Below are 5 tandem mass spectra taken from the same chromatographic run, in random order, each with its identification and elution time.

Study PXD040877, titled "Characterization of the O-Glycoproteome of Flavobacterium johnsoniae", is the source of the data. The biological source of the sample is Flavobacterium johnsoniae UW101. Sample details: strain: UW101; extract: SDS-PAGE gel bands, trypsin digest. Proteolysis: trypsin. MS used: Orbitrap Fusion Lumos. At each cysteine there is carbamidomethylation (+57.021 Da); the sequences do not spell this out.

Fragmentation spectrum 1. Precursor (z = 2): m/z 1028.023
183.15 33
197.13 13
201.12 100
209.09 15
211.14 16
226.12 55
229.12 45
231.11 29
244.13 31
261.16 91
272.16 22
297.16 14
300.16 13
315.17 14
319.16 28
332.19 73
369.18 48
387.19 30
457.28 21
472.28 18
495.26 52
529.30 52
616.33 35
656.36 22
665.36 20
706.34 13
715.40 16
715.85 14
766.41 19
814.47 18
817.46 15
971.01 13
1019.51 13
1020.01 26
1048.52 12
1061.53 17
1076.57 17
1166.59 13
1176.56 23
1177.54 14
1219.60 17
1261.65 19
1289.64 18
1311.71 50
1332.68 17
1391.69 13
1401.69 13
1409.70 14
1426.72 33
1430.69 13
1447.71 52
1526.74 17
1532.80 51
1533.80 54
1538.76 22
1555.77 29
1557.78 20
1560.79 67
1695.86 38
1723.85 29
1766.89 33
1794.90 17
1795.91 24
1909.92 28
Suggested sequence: DLTGIEDFRELTGLYANK
Match probability: 0.99
Fragment matches:
183.15 33 unknown
197.13 13 unknown
201.12 100 a2
209.09 15 unknown
211.14 16 unknown
226.12 55 unknown
229.12 45 b2
231.11 29 unknown
244.13 31 y2-NH3
261.16 91 y2
272.16 22 int(LTG)
297.16 14 unknown
300.16 13 int(GIE)
315.17 14 y3-NH3
319.16 28 unknown
332.19 73 y3
369.18 48 b4-H2O
387.19 30 b4
457.28 21 unknown
472.28 18 unknown
495.26 52 y4
529.30 52 unknown
616.33 35 unknown
656.36 22 y11++
665.36 20 y6
706.34 13 unknown
715.40 16 unknown
715.85 14 b13-NH3++
766.41 19 y7
814.47 18 unknown
817.46 15 unknown
971.01 13 unknown
1019.51 13 parent-NH3++
1020.01 26 parent-NH3++ isotope
1048.52 12 unknown
1061.53 17 unknown
1076.57 17 unknown
1166.59 13 unknown
1176.56 23 b10
1177.54 14 unknown
1219.60 17 unknown
1261.65 19 a11
1289.64 18 b11
1311.71 50 y11
1332.68 17 unknown
1391.69 13 unknown
1401.69 13 unknown
1409.70 14 y12-NH3
1426.72 33 unknown
1430.69 13 b13-NH3
1447.71 52 b13
1526.74 17 unknown
1532.80 51 a14
1533.80 54 a14 isotope
1538.76 22 y13-NH3
1555.77 29 y13
1557.78 20 unknown
1560.79 67 b14
1695.86 38 a15
1723.85 29 b15
1766.89 33 a16
1794.90 17 b16
1795.91 24 b16 isotope
1909.92 28 unknown
Further peaks fit a co-eluting peptide: FTAPITGEYFDVVSPIDGK [z=2] - y3 319.16, y5 529.30, y6 616.33, y7 715.40, y8 814.47, y14 1526.74, b18 1909.92
RT: 44.7 min

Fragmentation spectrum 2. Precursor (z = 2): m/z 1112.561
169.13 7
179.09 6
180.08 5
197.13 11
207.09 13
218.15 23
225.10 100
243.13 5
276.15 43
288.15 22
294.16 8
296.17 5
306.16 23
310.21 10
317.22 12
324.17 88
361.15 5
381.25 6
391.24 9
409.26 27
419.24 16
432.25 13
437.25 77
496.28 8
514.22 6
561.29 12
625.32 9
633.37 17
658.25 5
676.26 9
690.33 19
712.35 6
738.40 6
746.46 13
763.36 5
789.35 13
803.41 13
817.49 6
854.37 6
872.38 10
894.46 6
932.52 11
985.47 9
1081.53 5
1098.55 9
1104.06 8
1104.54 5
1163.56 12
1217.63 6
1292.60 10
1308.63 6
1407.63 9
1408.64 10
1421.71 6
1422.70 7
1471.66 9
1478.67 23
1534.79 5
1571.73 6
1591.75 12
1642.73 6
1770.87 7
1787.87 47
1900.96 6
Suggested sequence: HSVLPVIADESCIIEEDVAK
Match probability: 0.99
Fragment matches:
169.13 7 int(PV-CO)
179.09 6 unknown
180.08 5 unknown
197.13 11 int(PV)
207.09 13 b2-H2O
218.15 23 y2
225.10 100 b2
243.13 5 int(IE)
276.15 43 unknown
288.15 22 unknown
294.16 8 unknown
296.17 5 a3
306.16 23 b3-H2O
310.21 10 int(VLP)
317.22 12 y3
324.17 88 b3
361.15 5 int(SCI)
381.25 6 int(PVIA)
391.24 9 unknown
409.26 27 a4
419.24 16 b4-H2O
432.25 13 y4
437.25 77 b4
496.28 8 int(PVIAD)
514.22 6 unknown
561.29 12 y5
625.32 9 int(PVIADE)
633.37 17 b6
658.25 5 unknown
676.26 9 unknown
690.33 19 y6
712.35 6 unknown
738.40 6 unknown
746.46 13 b7
763.36 5 unknown
789.35 13 unknown
803.41 13 y7
817.49 6 b8
854.37 6 unknown
872.38 10 unknown
894.46 6 unknown
932.52 11 b9
985.47 9 unknown
1081.53 5 unknown
1098.55 9 unknown
1104.06 8 unknown
1104.54 5 unknown
1163.56 12 y10
1217.63 6 unknown
1292.60 10 y11
1308.63 6 b12
1407.63 9 y12
1408.64 10 y12 isotope
1421.71 6 b13
1422.70 7 b13 isotope
1471.66 9 unknown
1478.67 23 y13
1534.79 5 b14
1571.73 6 unknown
1591.75 12 y14
1642.73 6 unknown
1770.87 7 unknown
1787.87 47 y16
1900.96 6 y17
RT: 40.8 min

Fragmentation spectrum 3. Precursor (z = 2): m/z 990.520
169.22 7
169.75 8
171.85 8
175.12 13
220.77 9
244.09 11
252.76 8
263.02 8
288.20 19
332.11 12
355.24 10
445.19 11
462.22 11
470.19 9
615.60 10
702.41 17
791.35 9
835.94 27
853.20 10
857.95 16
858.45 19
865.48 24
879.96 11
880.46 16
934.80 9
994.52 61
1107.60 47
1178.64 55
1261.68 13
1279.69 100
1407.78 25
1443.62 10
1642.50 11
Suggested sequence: LTDDQKTAIEYALTELR
Match probability: 0.99
Fragment matches:
169.22 7 unknown
169.75 8 unknown
171.85 8 unknown
175.12 13 y1
220.77 9 unknown
244.09 11 int(DQ)
252.76 8 unknown
263.02 8 unknown
288.20 19 y2
332.11 12 int(TDD)
355.24 10 unknown
445.19 11 b4
462.22 11 unknown
470.19 9 unknown
615.60 10 unknown
702.41 17 y6
791.35 9 unknown
835.94 27 unknown
853.20 10 unknown
857.95 16 unknown
858.45 19 unknown
865.48 24 y7
879.96 11 unknown
880.46 16 unknown
934.80 9 unknown
994.52 61 y8
1107.60 47 y9
1178.64 55 y10
1261.68 13 y11-H2O
1279.69 100 y11
1407.78 25 y12
1443.62 10 unknown
1642.50 11 unknown
RT: 42.3 min

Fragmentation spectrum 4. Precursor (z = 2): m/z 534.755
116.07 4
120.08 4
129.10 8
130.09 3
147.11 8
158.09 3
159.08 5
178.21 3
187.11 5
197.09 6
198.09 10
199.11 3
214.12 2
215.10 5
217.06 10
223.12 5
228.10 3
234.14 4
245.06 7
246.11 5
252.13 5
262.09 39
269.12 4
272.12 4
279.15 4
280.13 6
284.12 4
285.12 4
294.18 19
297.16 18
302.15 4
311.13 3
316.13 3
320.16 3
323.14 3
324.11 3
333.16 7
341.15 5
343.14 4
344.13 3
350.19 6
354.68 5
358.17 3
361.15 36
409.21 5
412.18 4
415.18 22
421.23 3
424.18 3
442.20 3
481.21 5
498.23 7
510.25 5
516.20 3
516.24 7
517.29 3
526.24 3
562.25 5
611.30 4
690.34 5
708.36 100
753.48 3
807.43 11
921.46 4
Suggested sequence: M[+15.9949]NVPTTDFK
Match probability: 0.99
Fragment matches:
116.07 4 unknown
120.08 4 immonium F
129.10 8 y1-H2O
130.09 3 y1-NH3
147.11 8 y1
158.09 3 unknown
159.08 5 unknown
178.21 3 unknown
187.11 5 unknown
197.09 6 unknown
198.09 10 b2-CH4SO
199.11 3 int(PT)
214.12 2 int(NV)
215.10 5 unknown
217.06 10 unknown
223.12 5 unknown
228.10 3 unknown
234.14 4 unknown
245.06 7 b2-NH3
246.11 5 unknown
252.13 5 unknown
262.09 39 b2
269.12 4 unknown
272.12 4 unknown
279.15 4 unknown
280.13 6 unknown
284.12 4 unknown
285.12 4 unknown
294.18 19 y2
297.16 18 b3-CH4SO
302.15 4 unknown
311.13 3 unknown
316.13 3 unknown
320.16 3 unknown
323.14 3 unknown
324.11 3 unknown
333.16 7 a3
341.15 5 unknown
343.14 4 b3-H2O
344.13 3 b3-NH3
350.19 6 unknown
354.68 5 y6++
358.17 3 unknown
361.15 36 b3
409.21 5 y3
412.18 4 unknown
415.18 22 int(PTTD)
421.23 3 unknown
424.18 3 unknown
442.20 3 unknown
481.21 5 unknown
498.23 7 unknown
510.25 5 y4
516.20 3 unknown
516.24 7 unknown
517.29 3 unknown
526.24 3 parent-NH3++
562.25 5 int(PTTDF)
611.30 4 y5
690.34 5 y6-H2O
708.36 100 y6
753.48 3 unknown
807.43 11 y7
921.46 4 y8
RT: 24.3 min

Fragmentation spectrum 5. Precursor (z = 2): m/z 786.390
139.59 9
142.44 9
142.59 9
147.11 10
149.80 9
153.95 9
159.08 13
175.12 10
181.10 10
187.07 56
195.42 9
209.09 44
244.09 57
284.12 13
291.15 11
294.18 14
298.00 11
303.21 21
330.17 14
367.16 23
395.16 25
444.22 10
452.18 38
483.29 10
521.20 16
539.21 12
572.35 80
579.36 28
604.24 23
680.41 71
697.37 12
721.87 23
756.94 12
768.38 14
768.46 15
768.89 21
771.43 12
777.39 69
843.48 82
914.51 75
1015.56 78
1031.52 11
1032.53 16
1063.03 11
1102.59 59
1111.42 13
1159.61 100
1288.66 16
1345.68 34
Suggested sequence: EPGEGSTAYTYIRK
Match probability: 0.99
Fragment matches:
139.59 9 unknown
142.44 9 unknown
142.59 9 unknown
147.11 10 y1
149.80 9 unknown
153.95 9 unknown
159.08 13 int(GE-CO)
175.12 10 unknown
181.10 10 unknown
187.07 56 int(GE)
195.42 9 unknown
209.09 44 b2-H2O
244.09 57 int(GEG)
284.12 13 b3
291.15 11 unknown
294.18 14 unknown
298.00 11 unknown
303.21 21 y2
330.17 14 unknown
367.16 23 unknown
395.16 25 b4-H2O
444.22 10 unknown
452.18 38 b5-H2O
483.29 10 unknown
521.20 16 unknown
539.21 12 b6-H2O
572.35 80 unknown
579.36 28 y4
604.24 23 unknown
680.41 71 y5
697.37 12 unknown
721.87 23 y13++
756.94 12 unknown
768.38 14 unknown
768.46 15 unknown
768.89 21 unknown
771.43 12 unknown
777.39 69 parent-H2O++
843.48 82 y6
914.51 75 y7
1015.56 78 y8
1031.52 11 unknown
1032.53 16 unknown
1063.03 11 unknown
1102.59 59 y9
1111.42 13 unknown
1159.61 100 y10
1288.66 16 y11
1345.68 34 y12
RT: 24.3 min